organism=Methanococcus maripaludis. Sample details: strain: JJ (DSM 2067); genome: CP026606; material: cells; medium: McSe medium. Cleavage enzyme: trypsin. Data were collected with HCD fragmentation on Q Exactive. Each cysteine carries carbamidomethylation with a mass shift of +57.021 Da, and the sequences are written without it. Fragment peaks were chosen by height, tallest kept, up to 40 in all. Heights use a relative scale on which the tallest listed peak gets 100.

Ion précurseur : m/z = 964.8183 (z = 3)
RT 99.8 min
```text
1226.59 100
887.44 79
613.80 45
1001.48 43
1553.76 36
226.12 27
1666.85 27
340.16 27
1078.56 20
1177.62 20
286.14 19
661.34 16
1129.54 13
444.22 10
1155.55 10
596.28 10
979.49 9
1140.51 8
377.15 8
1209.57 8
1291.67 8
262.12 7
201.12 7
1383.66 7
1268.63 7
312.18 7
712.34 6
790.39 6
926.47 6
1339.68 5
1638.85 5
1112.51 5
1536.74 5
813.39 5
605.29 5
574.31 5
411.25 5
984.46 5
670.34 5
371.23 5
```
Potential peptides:
* GIDINDLTHVVNFDIPQNPESYVHR, firm, 99%
Modifications: none
Molecular formula: C128H194N36O41
Theoretical neutral mass: 2891.4202 Da
Cleavages seen: 15 of 24
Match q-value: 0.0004
Observed mass: 2891.433 Da
Residues whose order the peaks leave open: G1-D3, I4-H9, F13-D14, H24-R25
Fragment matches:
mz,ion
312.18,y2
411.25,y3
574.31,y4
661.34,y5
790.39,y6
887.44,y7
444.22,y7^2+
1001.48,y8
1129.54,y9
1226.59,y10
613.80,y10^2+
1339.68,y11
670.34,y11^2+
286.14,b3
979.49,b9
1078.56,b10
1177.62,b11
1291.67,b12
1553.76,b14
1666.85,b15
984.46,y8-17
1112.51,y9-17
1209.57,y10-17
605.29,y10-17^2+
1536.74,b14-17
1638.85,a15
226.12,int(PQ)
262.12,int(NF)
340.16,int(PQN)
377.15,int(NFD)